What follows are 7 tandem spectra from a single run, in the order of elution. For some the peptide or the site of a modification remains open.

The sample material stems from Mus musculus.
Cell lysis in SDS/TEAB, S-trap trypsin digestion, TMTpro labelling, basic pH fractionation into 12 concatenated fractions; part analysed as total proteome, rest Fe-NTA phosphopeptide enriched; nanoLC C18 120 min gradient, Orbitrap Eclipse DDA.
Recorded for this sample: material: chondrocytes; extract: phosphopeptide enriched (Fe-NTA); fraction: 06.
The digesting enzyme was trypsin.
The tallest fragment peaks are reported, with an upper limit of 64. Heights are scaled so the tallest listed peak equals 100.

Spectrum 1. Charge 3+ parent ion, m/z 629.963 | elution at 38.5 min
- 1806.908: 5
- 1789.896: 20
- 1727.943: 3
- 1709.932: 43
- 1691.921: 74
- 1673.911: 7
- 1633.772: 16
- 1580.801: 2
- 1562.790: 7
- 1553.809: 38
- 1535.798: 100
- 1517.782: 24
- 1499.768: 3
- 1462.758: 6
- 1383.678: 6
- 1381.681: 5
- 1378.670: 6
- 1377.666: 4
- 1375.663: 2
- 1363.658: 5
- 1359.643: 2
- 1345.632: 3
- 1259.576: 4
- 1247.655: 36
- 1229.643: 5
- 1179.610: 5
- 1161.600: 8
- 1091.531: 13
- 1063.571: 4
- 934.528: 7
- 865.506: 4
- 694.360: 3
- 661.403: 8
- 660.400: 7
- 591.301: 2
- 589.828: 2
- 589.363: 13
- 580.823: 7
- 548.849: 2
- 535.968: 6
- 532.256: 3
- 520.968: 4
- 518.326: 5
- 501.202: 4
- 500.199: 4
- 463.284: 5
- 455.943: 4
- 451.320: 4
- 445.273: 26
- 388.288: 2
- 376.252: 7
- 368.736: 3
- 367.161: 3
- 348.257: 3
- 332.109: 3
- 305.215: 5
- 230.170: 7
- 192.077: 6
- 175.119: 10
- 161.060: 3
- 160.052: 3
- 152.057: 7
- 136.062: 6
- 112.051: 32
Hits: {"(tmtpro)-AS(ph)PSES(ph)EK(tmtpro)ER": "moderate", "(tmtpro)-AS(ph)PS(ph)ESEK(tmtpro)ER": "very low", "(tmtpro)-ASPS(ph)ES(ph)EK(tmtpro)ER": "very low"}
Too few site-determining ions to place the modification firmly.
Ions assigned (first sequence): y1 = 175.119, whole tag = 305.215, a1 = 348.257, y3(2+) = 368.736, b1 = 376.252, b2-H3PO4 = 445.273, y4 = 865.506, y5-H3PO4 = 934.528, y6-H3PO4 = 1063.571, y8-H3PO4 = 1247.655, y8 = 1345.632

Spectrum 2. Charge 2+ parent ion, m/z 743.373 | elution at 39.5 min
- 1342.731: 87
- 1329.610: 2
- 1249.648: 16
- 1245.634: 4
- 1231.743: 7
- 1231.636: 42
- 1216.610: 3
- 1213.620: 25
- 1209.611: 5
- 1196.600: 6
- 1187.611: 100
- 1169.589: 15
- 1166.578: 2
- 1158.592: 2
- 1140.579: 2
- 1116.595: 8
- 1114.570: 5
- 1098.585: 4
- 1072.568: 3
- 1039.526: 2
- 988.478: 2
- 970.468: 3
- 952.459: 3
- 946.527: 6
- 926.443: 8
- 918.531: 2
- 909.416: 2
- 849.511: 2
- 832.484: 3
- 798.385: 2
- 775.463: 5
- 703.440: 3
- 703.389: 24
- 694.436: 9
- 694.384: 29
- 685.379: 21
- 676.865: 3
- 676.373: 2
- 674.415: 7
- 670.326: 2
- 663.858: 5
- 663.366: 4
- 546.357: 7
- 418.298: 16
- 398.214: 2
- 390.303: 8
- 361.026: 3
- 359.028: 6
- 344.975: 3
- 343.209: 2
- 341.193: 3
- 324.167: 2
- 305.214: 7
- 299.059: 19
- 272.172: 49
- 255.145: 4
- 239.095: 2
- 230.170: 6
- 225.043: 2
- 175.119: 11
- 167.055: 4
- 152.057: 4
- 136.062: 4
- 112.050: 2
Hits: {"(tmtpro)-IQQTGNTS(ph)PR": "very high"}
Ions assigned: y1 = 175.119, y2-NH3 = 255.145, y2 = 272.172, whole tag = 305.214, y3-H3PO4 = 341.193, a1 = 390.303, b1 = 418.298, b2 = 546.357, b3 = 674.415, precursor-H3PO4(2+) = 694.384, b4 = 775.463, b5 = 832.484, a6 = 918.531, b6 = 946.527, y9-H3PO4 = 970.468, b8-H3PO4 = 1116.595

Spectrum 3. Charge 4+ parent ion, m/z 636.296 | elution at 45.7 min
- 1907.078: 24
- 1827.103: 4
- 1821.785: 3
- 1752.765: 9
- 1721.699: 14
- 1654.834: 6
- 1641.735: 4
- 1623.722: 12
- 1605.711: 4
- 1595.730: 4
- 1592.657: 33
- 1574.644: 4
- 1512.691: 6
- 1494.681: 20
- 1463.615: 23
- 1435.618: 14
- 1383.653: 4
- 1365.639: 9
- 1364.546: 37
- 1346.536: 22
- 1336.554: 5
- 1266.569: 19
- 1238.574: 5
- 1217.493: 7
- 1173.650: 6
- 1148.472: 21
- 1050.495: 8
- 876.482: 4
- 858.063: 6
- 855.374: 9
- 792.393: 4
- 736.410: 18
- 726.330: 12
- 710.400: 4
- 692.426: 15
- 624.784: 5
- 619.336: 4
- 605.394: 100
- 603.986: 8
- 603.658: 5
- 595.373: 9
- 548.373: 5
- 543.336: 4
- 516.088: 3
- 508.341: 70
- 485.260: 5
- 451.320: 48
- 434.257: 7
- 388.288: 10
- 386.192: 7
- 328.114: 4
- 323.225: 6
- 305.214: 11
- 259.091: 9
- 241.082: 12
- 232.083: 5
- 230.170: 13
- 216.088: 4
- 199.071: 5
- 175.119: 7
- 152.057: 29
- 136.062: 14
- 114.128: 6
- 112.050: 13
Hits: {"(tmtpro)-SRS(ph)TC(cam)GDSEVEEESPGK(tmtpro)": "low", "(tmtpro)-SRST(ph)C(cam)GDSEVEEESPGK(tmtpro)": "low"}
Too few site-determining ions to place the modification firmly.
Ions assigned (first sequence): internal EE-H2O = 241.082, internal EE = 259.091, whole tag = 305.214, y1 = 451.320, y2 = 508.341, y3 = 605.394, y4 = 692.426, y13-NH3(2+) = 855.374, b7-H3PO4 = 1050.495, b7 = 1148.472, b8-H2O = 1217.493, b9-H3PO4 = 1266.569, a9 = 1336.554, b9-H2O = 1346.536, b9 = 1364.546, b10-H3PO4 = 1365.639, a10 = 1435.618, b10 = 1463.615, b11-H3PO4 = 1494.681, b11-H2O = 1574.644, b11 = 1592.657, b12-H3PO4 = 1623.722, b12 = 1721.699, b13-H3PO4 = 1752.765

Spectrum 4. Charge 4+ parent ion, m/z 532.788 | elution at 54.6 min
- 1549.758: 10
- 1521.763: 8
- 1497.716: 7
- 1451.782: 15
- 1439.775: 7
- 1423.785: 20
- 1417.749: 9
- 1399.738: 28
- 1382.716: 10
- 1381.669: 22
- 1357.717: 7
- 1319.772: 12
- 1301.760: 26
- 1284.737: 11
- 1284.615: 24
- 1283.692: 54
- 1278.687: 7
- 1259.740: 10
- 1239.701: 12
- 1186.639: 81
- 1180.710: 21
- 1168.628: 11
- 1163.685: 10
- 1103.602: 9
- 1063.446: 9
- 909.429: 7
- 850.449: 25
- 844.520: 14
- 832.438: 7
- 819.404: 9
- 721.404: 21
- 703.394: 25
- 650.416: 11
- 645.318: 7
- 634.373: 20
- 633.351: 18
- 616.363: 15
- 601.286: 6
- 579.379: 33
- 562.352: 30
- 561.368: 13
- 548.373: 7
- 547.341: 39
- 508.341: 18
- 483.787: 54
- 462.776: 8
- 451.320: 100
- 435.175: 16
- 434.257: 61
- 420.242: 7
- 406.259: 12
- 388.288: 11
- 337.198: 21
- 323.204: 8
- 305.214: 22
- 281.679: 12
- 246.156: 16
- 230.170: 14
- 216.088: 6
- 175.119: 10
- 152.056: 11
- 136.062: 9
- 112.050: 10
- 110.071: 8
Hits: {"(tmtpro)-ELSSEPRT(ph)PPAQK(tmtpro)": "very high"}
Ions assigned: y2-NH3(2+) = 281.679, whole tag = 305.214, a1 = 406.259, b1 = 434.257, internal PRT(ph) = 435.175, y1 = 451.320, b2 = 547.341, y2-H2O = 561.368, y2-NH3 = 562.352, y2 = 579.379, b3-H2O = 616.363, b3 = 634.373, y3 = 650.416, b4-H2O = 703.394, b4 = 721.404, b5-H2O = 832.438, y5 = 844.520, b5 = 850.449, b7 = 1103.602, y8-H3PO4 = 1180.710, b8-H3PO4 = 1186.639, y8 = 1278.687, b9-H3PO4 = 1283.692, b8 = 1284.615, b9 = 1381.669, b11-H3PO4 = 1451.782, a11 = 1521.763, b11 = 1549.758

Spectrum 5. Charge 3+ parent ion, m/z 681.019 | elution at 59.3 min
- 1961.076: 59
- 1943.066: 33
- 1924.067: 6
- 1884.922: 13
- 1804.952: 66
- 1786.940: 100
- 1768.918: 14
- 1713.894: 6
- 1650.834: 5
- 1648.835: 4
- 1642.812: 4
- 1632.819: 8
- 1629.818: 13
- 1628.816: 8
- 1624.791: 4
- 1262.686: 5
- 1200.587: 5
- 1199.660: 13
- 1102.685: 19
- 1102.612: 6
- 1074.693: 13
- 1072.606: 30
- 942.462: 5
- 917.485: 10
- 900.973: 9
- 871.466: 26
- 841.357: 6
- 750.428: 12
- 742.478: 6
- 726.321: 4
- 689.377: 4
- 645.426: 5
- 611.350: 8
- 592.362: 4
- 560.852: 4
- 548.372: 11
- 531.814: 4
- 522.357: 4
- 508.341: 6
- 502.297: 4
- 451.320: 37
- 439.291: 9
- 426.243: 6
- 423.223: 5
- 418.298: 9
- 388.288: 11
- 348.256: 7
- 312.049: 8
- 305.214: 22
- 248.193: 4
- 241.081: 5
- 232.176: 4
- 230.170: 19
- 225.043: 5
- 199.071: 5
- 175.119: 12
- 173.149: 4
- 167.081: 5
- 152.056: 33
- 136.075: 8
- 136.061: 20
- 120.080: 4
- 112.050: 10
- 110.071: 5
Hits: {"(tmtpro)-LSSTGPRS(ph)PYC(cam)K(tmtpro)": "very high"}
Ions assigned: immonium Y = 136.075, whole tag = 305.214, b1 = 418.298, y1 = 451.320, b7(2+) = 502.297, b3 = 592.362, y2 = 611.350, b5 = 750.428, y4 = 871.466, b8-H3PO4 = 1072.606

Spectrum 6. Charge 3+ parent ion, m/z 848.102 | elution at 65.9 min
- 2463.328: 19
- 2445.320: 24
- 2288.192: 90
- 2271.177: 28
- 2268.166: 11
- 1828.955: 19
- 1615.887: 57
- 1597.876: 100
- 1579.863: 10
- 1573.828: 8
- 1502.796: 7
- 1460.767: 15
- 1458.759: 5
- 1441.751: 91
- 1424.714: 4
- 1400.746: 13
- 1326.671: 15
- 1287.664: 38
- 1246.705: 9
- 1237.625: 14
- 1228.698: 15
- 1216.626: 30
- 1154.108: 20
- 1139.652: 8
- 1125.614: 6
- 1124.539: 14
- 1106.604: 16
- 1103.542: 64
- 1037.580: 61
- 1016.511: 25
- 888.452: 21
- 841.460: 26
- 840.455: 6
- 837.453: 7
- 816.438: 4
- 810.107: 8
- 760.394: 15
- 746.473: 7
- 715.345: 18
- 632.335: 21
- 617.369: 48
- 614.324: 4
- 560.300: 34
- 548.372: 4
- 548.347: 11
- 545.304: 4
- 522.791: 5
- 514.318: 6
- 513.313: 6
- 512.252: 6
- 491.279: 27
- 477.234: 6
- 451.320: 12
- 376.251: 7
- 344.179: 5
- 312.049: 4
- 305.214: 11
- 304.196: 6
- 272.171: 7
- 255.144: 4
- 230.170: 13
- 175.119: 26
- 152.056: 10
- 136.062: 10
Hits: {"(tmtpro)-SRS(ph)PGTATLALSQQQSLQER": "high"}
Ions assigned: y1 = 175.119, whole tag = 305.214, b7-H2O(2+) = 512.252, b8-H3PO4(2+) = 522.791, y4 = 545.304, b2 = 548.347, y5-H2O = 614.324, b3-H3PO4 = 617.369, y5 = 632.335, b3 = 715.345, y6 = 760.394, y7 = 888.452, y8 = 1016.511, y9 = 1103.542, b8-H2O = 1124.539, y10 = 1216.626, b10-H3PO4 = 1228.698, b9-H2O = 1237.625, y11 = 1287.664, b10 = 1326.671, y12 = 1400.746

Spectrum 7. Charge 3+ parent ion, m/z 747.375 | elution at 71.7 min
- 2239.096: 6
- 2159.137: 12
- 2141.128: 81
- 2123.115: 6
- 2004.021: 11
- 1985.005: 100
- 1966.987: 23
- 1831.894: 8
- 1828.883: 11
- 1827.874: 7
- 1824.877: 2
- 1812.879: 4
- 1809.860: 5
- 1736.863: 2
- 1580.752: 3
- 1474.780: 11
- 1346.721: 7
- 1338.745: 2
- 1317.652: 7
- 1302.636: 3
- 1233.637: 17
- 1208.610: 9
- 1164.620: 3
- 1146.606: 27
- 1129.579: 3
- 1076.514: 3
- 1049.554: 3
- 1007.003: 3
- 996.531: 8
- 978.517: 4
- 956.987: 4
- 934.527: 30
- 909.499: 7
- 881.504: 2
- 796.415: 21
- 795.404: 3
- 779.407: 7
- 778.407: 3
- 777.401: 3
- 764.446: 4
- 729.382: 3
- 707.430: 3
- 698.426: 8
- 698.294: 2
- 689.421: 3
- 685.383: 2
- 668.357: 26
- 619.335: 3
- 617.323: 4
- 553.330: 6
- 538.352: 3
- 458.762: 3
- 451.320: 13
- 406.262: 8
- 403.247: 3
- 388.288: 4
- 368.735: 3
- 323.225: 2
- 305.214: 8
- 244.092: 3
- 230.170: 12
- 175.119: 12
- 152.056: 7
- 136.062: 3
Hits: {"(tmtpro)-TFDQLSPDES(ph)K(tmtpro)ER": "very high"}
Ions assigned: y1 = 175.119, whole tag = 305.214, y3(2+) = 368.735, y4-H3PO4(2+) = 403.247, b1 = 406.262, b2 = 553.330, y8-H3PO4(2+) = 617.323, b3 = 668.357, b4-H2O = 778.407, y11-H3PO4(2+) = 795.404, b4 = 796.415, a5 = 881.504, b5 = 909.499, y5-H3PO4 = 934.527, b6-H2O = 978.517, b6 = 996.531, y6-H3PO4 = 1049.554, y7-H3PO4 = 1146.606, b8 = 1208.610, y8-H3PO4 = 1233.637, y9-H3PO4 = 1346.721, y10-H3PO4 = 1474.780, y12-H3PO4 = 1736.863